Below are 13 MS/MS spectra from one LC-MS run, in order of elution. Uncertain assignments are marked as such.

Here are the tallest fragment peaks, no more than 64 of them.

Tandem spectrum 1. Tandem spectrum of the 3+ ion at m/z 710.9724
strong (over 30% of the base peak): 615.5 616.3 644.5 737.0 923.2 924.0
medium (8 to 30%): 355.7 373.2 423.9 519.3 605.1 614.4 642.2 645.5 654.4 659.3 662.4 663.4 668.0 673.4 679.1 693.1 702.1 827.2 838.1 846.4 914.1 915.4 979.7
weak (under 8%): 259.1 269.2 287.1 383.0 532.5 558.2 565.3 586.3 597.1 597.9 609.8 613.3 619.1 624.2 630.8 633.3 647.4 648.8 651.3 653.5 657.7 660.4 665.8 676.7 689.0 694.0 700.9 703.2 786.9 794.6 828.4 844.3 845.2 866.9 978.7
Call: DGNP(ox)GSDGQP(ox)GRDGSP(ox)GGKGDR
Certainty: more likely than not, 70%
Observed mass: 2129.895 Da
Marked peaks: 702.1 y7 | 846.4 y9 | 644.5 y13++ | 737.0 y15++ | 794.6 y16++ | 838.1 y17++ | 923.2 y19++ | 287.1 b3 | 659.3 b7 | 844.3 b9 | 914.1 y19-H2O++ | 642.2 b7-NH3 | 827.2 b9-NH3 | 259.1 a3 | 660.4 b7 M+1 | 703.2 y7 M+1

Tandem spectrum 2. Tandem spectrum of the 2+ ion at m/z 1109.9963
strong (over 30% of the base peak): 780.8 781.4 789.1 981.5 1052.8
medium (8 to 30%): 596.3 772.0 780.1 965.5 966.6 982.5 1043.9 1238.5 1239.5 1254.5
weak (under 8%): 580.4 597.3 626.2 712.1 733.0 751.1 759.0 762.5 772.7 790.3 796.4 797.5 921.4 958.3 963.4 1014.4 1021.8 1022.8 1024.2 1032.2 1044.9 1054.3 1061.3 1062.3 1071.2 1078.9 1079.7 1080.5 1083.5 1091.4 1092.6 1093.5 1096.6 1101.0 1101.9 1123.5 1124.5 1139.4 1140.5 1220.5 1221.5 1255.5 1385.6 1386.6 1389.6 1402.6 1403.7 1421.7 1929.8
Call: DGNP(ox)GSDGPPGRDGQP(ox)GHKGER
Certainty: less likely, 20%
Could also be: DGNPGSDGPP(ox)GRDGQP(ox)GHKGER (less likely, 15%)
Same sequence; the site is what is uncertain.
Observed mass: 2217.978 Da
Marked peaks under the best match: 626.2 y5 | 981.5 y9 | 1096.6 y10 | 780.8 y15++ | 1052.8 y21++ | 1123.5 b12 | 1238.5 b13 | 963.4 y9-H2O | 772.0 y15-H2O++ | 1220.5 b13-H2O | 1221.5 b13-NH3 | 1043.9 y21-H2O++ or y21-NH3++ | 1101.0 parent-H2O++ | 982.5 y9 M+1 | 1124.5 b12 M+1 | 1239.5 b13 M+1

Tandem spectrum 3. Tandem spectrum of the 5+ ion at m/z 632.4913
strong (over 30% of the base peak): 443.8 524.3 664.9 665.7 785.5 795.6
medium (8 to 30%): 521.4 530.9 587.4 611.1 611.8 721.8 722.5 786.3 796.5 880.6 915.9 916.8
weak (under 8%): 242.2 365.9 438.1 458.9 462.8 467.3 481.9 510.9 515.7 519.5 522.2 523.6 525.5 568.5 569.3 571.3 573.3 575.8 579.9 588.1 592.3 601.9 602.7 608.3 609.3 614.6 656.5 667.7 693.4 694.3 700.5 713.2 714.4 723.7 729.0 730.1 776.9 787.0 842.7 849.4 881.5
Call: GGP(ox)GERGEHGPP(ox)GPAGFP(ox)GAP(ox)GQNGEP(ox)GAKGER
Certainty: less likely, 35%
Observed mass: 3157.420 Da
Marked peaks: 365.9 y7++ | 458.9 y9++ | 579.9 y11++ | 608.3 y12++ | 664.9 y13++ | 729.0 y15++ | 785.5 y16++ | 693.4 b15++ | 721.8 b16++ | 795.6 b17++ | 530.9 b17+++ | 880.6 b19++ | 587.4 b19+++ | 611.1 b20+++ | 524.3 b11++ or y16+++ | 915.9 b20++ or y28+++

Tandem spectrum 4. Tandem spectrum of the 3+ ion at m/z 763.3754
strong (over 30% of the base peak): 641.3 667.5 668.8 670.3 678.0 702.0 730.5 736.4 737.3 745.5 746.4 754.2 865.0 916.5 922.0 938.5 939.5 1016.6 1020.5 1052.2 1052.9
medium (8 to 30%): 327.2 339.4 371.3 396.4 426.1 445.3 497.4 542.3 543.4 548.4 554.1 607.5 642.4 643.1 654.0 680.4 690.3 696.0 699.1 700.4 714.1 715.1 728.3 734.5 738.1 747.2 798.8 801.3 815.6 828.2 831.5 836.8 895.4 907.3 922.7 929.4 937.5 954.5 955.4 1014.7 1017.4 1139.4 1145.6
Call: GQAGVM(ox)GFPGPKGTAGEP(ox)GKAGER
Certainty: less likely, 35%
Observed mass: 2287.104 Da
Marked peaks: 730.5 y7 | 916.5 y9 | 1145.6 y12 | 938.5 y19++ | 1016.6 y21++ | 1052.2 y22++ | 702.0 y22+++ | 542.3 y5-H2O or b6-H2O | 678.0 y21+++ or b15-H2O++ | 836.8 y17++ or b18++ | 865.0 y18++ or b19++ | 929.4 b20++ or y19-H2O++

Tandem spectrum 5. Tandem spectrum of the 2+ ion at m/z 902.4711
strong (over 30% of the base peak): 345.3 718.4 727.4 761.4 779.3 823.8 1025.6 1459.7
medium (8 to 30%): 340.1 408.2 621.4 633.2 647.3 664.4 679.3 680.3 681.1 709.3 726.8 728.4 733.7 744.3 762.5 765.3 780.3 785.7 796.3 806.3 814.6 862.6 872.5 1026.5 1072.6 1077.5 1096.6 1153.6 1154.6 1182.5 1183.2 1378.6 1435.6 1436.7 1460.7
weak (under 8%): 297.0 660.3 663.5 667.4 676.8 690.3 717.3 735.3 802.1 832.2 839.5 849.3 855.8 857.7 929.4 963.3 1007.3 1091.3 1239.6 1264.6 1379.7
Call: TGPIGPQGAP(ox)GKP(ox)GPDGLR
Certainty: more likely than not, 70%
Observed mass: 1802.928 Da
Marked peaks: 345.3 y3 | 727.4 y7 | 1025.6 y10 | 1096.6 y11 | 1153.6 y12 | 1378.6 y14 | 1435.6 y15 | 718.4 y15++ | 823.8 y17++ | 779.3 b9 | 1077.5 b12 | 1459.7 b16 | 1007.3 y10-H2O | 1264.6 y13-NH3 | 681.1 y14-H2O++ | 814.6 y17-H2O++ | 408.2 b5-H2O | 633.2 b7-H2O | 690.3 b8-H2O | 761.4 b9-H2O | 709.3 y7-H2O or y15-H2O++ | 728.4 y7 M+1 | 762.5 b9-H2O M+1 | 780.3 b9 M+1 | 1026.5 y10 M+1 | 1379.7 y14 M+1 | 1460.7 b16 M+1

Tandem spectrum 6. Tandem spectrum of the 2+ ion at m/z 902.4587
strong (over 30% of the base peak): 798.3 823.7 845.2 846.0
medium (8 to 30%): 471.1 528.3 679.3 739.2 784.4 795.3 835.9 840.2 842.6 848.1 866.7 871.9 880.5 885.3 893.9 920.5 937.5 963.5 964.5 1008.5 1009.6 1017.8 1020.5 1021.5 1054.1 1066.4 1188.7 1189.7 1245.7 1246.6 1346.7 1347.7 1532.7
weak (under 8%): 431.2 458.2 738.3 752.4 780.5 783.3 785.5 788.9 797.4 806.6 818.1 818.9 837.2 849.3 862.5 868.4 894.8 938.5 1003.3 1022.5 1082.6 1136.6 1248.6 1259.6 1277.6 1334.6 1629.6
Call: DRGETGPAGPAGPIGPAGAR
Certainty: almost certain, 99%
Molecular formula: C75H122N26O26
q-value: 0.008
Observed mass: 1802.903 Da
Order taken from the database: G3-E4, P7-A8, P10-A11, P13-I14, P16-A19
Marked peaks: 471.1 y5 | 528.3 y6 | 738.3 y8 | 795.3 y9 | 963.5 y11 | 1020.5 y12 | 1188.7 y14 | 1245.7 y15 | 1346.7 y16 | 1532.7 y18 | 845.2 y19++ | 458.2 b4 | 784.4 b8 | 1066.4 b12 | 1629.6 b19 | 835.9 y19-H2O++ | 920.5 b10-H2O | 1259.6 b14-NH3 | 1248.6 a14 | 785.5 b8 M+1 | 1021.5 y12 M+1 | 1246.6 y15 M+1 | 1347.7 y16 M+1

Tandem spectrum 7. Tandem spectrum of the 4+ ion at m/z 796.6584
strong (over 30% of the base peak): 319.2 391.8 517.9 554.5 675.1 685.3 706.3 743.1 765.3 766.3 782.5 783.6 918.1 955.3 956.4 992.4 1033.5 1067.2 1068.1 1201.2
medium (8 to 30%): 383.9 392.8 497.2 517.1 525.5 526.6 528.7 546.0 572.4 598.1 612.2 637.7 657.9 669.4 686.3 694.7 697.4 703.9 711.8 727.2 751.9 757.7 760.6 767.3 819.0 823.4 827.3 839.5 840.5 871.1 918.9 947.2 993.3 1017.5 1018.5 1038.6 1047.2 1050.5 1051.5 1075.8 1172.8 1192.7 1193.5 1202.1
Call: GTKGPKGENGIVGPTGSVGAAGPSGPNGPP(ox)GPVGSR
Certainty: less likely, 35%
Observed mass: 3182.604 Da
Marked peaks: 319.2 y3 | 572.4 y6 | 685.3 y7 | 782.5 y8 | 391.8 y8++ | 839.5 y9 | 1050.5 y11 | 554.5 y12++ | 675.1 y15++ | 697.4 b15++ | 819.0 b18++ | 947.2 b22++ | 1192.7 b28-H2O++ | 686.3 y7 M+1 | 783.6 y8 M+1

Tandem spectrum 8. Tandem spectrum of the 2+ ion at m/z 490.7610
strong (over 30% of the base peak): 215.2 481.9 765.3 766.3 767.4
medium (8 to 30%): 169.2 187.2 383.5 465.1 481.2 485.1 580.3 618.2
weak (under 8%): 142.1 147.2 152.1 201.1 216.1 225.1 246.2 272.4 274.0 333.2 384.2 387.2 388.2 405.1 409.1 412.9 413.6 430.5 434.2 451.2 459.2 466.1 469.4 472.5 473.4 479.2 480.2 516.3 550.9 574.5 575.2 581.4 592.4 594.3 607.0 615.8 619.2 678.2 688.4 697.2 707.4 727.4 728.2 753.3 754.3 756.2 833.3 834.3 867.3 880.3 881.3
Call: LTWDPASGK(+6)
Certainty: highly likely, 95%
Molecular formula: C38[13C]6H67N11O14
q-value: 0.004
Observed mass: 979.507 Da
Order taken from the database: L1-T2, P5-K9
Marked peaks: 465.1 y5 | 580.3 y6 | 766.3 y7 | 215.2 b2 | 516.3 b4 | 187.2 a2 | 481.9 parent-H2O++ | 466.1 y5 M+1 | 581.4 y6 M+1 | 767.4 y7 M+1

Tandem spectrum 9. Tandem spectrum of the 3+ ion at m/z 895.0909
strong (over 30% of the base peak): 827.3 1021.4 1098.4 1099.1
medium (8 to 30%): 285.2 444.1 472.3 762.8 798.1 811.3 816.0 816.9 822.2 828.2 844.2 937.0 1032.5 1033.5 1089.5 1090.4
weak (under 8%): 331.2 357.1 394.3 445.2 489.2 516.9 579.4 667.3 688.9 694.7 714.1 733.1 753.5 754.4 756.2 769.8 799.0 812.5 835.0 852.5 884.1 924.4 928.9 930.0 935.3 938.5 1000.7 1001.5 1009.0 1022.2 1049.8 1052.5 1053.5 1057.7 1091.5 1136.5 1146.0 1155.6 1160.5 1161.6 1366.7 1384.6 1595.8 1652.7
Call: unassigned
Observed mass: 2682.251 Da

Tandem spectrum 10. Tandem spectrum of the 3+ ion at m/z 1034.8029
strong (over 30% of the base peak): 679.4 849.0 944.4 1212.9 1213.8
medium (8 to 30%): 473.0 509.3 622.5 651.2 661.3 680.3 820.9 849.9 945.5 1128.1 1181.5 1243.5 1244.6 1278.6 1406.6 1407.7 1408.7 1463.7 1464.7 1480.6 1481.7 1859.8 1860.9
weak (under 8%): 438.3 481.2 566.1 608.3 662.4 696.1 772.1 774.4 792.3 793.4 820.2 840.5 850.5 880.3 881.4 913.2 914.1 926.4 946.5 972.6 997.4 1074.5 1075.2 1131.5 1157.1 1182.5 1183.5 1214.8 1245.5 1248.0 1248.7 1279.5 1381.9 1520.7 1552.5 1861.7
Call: GLP(ox)GPP(ox)GAP(ox)GPQGFQGPP(ox)GEP(ox)GEP(ox)GGSGPM(ox)GPR
Certainty: about even, 40%
Could also be: GLP(ox)GPP(ox)GAP(ox)GPQGFQGPP(ox)GEP(ox)GEP(ox)GGSGPMGP(ox)R (less likely, 25%)
Same sequence; the site is what is uncertain.
Observed mass: 3101.387 Da
Marked peaks under the best match: 944.4 y10 | 1243.5 y13 | 622.5 y13++ | 849.0 y18++ | 913.2 y19++ | 1212.9 y25++ | 1248.0 y26++ | 438.3 b5 | 608.3 b7 | 679.4 b8 | 792.3 b9 | 1074.5 b12 | 1131.5 b13 | 1278.6 b14 | 1406.6 b15 | 1463.7 b16 | 1859.8 b20 | 926.4 y10-H2O | 661.3 b8-H2O | 651.2 a8 | 662.4 b8-H2O M+1 | 680.3 b8 M+1 | 945.5 y10 M+1 | 1244.6 y13 M+1 | 1279.5 b14 M+1 | 1860.9 b20 M+1

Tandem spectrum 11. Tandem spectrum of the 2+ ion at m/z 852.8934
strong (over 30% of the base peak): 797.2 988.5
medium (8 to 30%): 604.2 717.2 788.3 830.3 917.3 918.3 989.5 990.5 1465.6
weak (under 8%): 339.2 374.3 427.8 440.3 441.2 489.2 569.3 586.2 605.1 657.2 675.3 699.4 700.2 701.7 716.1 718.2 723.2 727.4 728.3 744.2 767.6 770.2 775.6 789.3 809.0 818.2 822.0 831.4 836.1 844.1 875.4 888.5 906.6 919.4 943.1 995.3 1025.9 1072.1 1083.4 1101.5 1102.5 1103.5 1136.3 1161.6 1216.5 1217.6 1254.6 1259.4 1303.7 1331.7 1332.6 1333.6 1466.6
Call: MEIDDLASNM(ox)ETVSK(+6)
Certainty: almost certain, 99%
Molecular formula: C62[13C]6H115N17O29S2
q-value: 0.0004
Observed mass: 1703.772 Da
Order taken from the database: M1-I3, N9-M10, S14-K15
Marked peaks: 339.2 y3 | 440.3 y4 | 569.3 y5 | 830.3 y7 | 917.3 y8 | 988.5 y9 | 1101.5 y10 | 1216.5 y11 | 1331.7 y12 | 489.2 b4 | 604.2 b5 | 717.2 b6 | 788.3 b7 | 875.4 b8 | 1136.3 b10 | 1465.6 b13 | 586.2 b5-H2O | 770.2 b7-H2O | 605.1 b5 M+1 | 718.2 b6 M+1 | 789.3 b7 M+1 | 831.4 y7 M+1 | 918.3 y8 M+1 | 989.5 y9 M+1 | 1217.6 y11 M+1 | 1466.6 b13 M+1

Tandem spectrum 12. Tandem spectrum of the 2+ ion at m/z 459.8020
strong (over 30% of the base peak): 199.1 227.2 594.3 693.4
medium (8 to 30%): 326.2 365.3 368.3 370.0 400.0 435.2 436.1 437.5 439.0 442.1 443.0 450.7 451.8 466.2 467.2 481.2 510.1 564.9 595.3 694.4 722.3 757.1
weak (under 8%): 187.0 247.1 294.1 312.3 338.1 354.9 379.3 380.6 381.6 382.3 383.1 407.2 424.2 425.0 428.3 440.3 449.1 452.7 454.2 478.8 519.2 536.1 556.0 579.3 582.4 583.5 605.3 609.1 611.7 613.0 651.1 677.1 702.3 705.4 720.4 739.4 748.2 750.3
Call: EPLLTLVK(+6)
Certainty: almost certain, 98%
Molecular formula: C37[13C]6H77N9O12
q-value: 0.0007
Observed mass: 917.589 Da
Order taken from the database: E1-P2, L6-K8
Marked peaks: 365.3 y3 | 466.2 y4 | 227.2 b2 | 435.2 b4-H2O | 199.1 a2 | 312.3 a3 | 450.7 parent-H2O++

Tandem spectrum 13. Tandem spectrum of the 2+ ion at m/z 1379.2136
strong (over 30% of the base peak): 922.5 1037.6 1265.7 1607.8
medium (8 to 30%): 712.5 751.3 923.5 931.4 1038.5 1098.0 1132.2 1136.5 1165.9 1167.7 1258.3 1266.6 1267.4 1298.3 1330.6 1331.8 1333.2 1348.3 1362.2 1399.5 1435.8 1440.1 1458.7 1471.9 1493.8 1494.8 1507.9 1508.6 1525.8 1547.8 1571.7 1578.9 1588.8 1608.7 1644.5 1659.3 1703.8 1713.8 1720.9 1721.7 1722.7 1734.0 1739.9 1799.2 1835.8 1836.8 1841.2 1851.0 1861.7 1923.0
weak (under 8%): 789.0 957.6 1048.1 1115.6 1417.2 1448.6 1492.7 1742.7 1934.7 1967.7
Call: IVYTSADGTEINEVEVDPITTFPLK(+6)
Certainty: highly likely, 90%
Molecular formula: C118[13C]6H195N27O43
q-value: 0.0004
Observed mass: 2756.413 Da
Order taken from the database: I1-E10, E13-V14, P18-I19, T20-K25
Marked peaks: 712.5 y6 | 922.5 y8 | 1037.6 y9 | 1136.5 y10 | 1265.7 y11 | 1493.8 y13 | 1607.8 y14 | 1720.9 y15 | 1492.7 b14 | 1835.8 b17 | 1703.8 b16-NH3 or y15-NH3 | 923.5 y8 M+1 | 1038.5 y9 M+1 | 1266.6 y11 M+1 | 1494.8 y13 M+1 | 1608.7 y14 M+1 | 1836.8 b17 M+1

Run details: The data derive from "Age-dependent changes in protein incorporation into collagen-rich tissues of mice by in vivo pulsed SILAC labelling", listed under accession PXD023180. The sample analysed here came from Mus musculus. Sample conditions: treatment: pulsed SILAC heavy lysine diet. For digestion, trypsin was used. For these spectra the fragmentation method was CID. Fragments were measured at unit resolution, so match them within 0.5 m/z.